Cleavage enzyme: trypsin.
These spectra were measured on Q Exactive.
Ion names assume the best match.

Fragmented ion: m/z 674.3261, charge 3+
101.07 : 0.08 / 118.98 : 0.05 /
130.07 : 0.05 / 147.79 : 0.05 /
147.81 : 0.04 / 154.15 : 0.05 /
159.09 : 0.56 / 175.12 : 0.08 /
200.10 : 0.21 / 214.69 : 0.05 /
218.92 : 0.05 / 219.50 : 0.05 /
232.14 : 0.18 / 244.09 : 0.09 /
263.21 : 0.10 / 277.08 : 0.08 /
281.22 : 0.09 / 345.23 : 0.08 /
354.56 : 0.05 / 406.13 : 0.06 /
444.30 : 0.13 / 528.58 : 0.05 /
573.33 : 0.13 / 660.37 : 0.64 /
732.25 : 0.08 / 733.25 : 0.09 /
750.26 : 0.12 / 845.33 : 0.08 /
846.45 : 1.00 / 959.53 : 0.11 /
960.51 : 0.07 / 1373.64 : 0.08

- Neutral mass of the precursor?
  By the relation M = (m/z − 1.00728) × 3, M is 2019.956 Da.

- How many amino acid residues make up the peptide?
  17 amino acid residues.

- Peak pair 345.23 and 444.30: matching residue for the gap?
  A gap of 99.07 fits valine (V), residue mass 99.07.

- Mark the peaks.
  175.12: y1, 232.14: y2, 345.23: y3, 444.30: y4, 573.33: y5, 660.37: y6, 846.45: y7, 959.53: y8, 244.09: b2, 750.26: b6, 732.25: b6-H2O, 845.33: b7-H2O, 200.10: internal AQ, 277.08: internal EM(+15.99), 406.13: internal EM(+15.99)E, 101.07: immonium Q, 159.09: immonium W

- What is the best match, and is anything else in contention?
  NEM(+15.99)EETIAQIWSEVLGR
Match confidence: 99%